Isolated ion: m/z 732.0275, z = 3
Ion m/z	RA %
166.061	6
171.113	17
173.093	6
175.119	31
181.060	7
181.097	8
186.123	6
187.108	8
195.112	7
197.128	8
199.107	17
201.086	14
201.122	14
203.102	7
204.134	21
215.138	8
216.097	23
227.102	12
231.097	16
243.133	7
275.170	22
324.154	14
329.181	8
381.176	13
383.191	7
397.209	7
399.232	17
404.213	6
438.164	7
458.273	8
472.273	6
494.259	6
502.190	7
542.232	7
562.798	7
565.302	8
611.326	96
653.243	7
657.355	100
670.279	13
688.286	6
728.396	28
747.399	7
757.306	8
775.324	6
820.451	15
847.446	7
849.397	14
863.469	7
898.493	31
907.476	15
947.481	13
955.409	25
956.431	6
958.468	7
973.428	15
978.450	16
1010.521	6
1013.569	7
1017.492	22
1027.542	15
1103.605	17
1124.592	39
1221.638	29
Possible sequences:
1) SQGGGDSVSPTPPEGLAPGVEAGK (99%)
PTMs: none | Theoretical neutral mass: 2193.0550 Da | Cleavages seen: 13 of 23 | Protein: Active breakpoint cluster region-related protein (Abr, Q5SSL4) | Stretches of unproven order: S1-Q2, G3-D6, S7-V8, P10-T11, G15-L16, P18-V20, G23-K24
What each peak is: 171.113 internal GL, 173.093 internal EA-CO, 181.097 internal PT-H2O, 186.123 y2-H2O, 187.108 y2-NH3, 195.112 internal PP, 199.107 internal PT, 201.086 internal EA, 204.134 y2, 216.097 b2, 227.102 internal PE, 275.170 y3, 324.154 internal PPE, 329.181 y7²⁺, 381.176 internal PPEG, 383.191 internal SPTP, 397.209 internal PEGL, 404.213 y4, 494.259 internal PPEGL, 502.190 b6, 562.798 y12²⁺, 611.326 y13²⁺, 657.355 y7, 670.279 b8-H2O, 688.286 b8, 728.396 y8, 757.306 b9-H2O, 775.324 b9, 898.493 y10, 955.409 b11-H2O, 973.428 b11, 1010.521 y11-NH3, 1027.542 y11, 1124.592 y12, 1221.638 y13

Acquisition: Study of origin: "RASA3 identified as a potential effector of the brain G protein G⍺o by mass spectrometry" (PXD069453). Sample origin: Mus musculus. Sample conditions: material: whole brain lysate immunoprecipitate; treatment: control IgG IP; extract: gel plug in-gel tryptic digest. Enzyme: trypsin. The spectra were recorded on Q Exactive Plus.